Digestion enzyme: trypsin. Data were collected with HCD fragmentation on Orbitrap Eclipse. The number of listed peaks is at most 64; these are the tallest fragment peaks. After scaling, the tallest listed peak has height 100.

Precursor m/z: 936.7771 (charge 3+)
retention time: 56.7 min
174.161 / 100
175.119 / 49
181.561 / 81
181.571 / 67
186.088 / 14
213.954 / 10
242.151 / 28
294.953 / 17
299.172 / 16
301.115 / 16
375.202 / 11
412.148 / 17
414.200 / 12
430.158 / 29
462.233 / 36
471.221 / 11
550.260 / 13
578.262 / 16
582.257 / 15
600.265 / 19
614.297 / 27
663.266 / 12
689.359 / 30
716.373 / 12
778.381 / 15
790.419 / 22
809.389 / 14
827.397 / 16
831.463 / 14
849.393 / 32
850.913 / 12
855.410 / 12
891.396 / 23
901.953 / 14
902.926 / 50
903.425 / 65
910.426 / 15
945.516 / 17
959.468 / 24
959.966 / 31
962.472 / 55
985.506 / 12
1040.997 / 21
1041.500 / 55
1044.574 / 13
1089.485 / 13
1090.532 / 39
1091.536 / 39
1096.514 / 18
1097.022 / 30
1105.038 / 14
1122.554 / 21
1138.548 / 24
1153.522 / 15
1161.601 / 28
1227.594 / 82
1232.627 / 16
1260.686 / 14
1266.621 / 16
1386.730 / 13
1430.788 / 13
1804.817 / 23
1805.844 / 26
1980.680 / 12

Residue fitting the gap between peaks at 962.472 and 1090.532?
Delta = 128.060; match: glutamine (Q) (residue mass 128.059).

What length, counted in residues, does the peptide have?
The peptide is 23 residues long.

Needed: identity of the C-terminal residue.
R, arginine.

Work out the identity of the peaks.
175.119: y1 +R
375.202: y3 +AE
462.233: y4 +S
689.359: y6 +QV
849.393: y7 +C(cam)
962.472: y8 +L
1090.532: y9 +Q
1227.594: y10 +H
614.297: y10++
902.926: y15++
959.468: y16++ +I
1040.997: y17++ +Y
1105.038: y18++ +Q
430.158: b4
600.265: b5 +K(ac)
891.396: b7 +QY
1096.514: y18-NH3++
412.148: b4-H2O
582.257: b5-H2O
301.115: internal AND
414.200: internal DK(ac)Q
471.221: internal ANDK(ac)
903.425: y15++ isotope
959.966: y16++ isotope
1091.536: y9 isotope
1097.022: y18-NH3++ isotope

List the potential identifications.
(ac)-SANDK(ac)QYISYNNVHQLC(cam)QVSAER
Estimated probability: 0.99
Other possibilities: none close

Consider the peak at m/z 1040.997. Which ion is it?
At m/z 1040.997 the ion is y17++, which denotes the last 17 residues (YISYNNVHQLCQVSAER), charge 2+.